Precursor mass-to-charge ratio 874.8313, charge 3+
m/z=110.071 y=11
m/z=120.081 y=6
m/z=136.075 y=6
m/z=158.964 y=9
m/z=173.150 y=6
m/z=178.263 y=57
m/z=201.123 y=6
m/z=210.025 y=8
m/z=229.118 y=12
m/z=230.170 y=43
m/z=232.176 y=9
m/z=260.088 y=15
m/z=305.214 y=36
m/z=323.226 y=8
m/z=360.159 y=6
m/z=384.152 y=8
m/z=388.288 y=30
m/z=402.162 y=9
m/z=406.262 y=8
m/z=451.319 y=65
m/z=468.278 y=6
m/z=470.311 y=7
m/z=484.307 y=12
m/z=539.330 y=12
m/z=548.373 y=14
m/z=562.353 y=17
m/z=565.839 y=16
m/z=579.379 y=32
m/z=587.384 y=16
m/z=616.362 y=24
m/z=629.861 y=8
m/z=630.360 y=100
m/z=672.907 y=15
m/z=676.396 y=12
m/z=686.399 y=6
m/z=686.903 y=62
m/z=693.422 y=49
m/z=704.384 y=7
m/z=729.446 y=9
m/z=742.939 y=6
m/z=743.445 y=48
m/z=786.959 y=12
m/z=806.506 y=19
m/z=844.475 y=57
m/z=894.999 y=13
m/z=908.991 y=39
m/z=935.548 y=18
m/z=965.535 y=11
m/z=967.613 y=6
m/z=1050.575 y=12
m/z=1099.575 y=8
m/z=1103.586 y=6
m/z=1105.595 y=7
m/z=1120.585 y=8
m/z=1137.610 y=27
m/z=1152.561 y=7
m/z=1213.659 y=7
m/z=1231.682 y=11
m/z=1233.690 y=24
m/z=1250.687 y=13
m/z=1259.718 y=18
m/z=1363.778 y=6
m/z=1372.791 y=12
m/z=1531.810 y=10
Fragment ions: [(451.319, "y1 +K(tmtpro)"), (579.379, "y2 +Q"), (693.422, "y3 +N"), (806.506, "y4 +L"), (935.548, "y5 +E"), (468.278, "y5(2+)"), (1050.575, "y6 +D"), (1137.610, "y7 +S"), (1250.687, "y8 +L"), (1363.778, "y9 +L"), (406.262, "b1 +(tmtpro)-T"), (967.613, "b3 +K(tmtpro)E"), (484.307, "b3(2+)"), (565.839, "b4(2+) +Y"), (1259.718, "b5 +E"), (630.360, "b5(2+)"), (1372.791, "b6 +L"), (686.903, "b6(2+)"), (743.445, "b7(2+) +L"), (786.959, "b8(2+) +S"), (844.475, "b9(2+) +D"), (908.991, "b10(2+) +E"), (965.535, "b11(2+) +L"), (562.353, "y2-NH3"), (676.396, "y3-NH3"), (1120.585, "y7-NH3"), (201.123, "int. LS"), (136.075, "immonium Y"), (305.214, "intact tag")]
Peptide: (tmtpro)-TK(tmtpro)EYELLSDELNQK(tmtpro) [99%]
Monoisotopic mass: 2621.4734 Da
Error: -0.5 ppm
Intensity explained: 62%
Cleavages seen: 12 of 13
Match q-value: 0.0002
Order not fixed by the main ion series: K2-E3

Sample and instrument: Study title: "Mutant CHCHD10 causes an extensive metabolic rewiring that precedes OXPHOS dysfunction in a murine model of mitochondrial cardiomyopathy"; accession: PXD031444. organism=Mus musculus. Sample conditions: material: heart. The protease here was trypsin. Fragmentation by HCD; spectra measured on Orbitrap Fusion Lumos.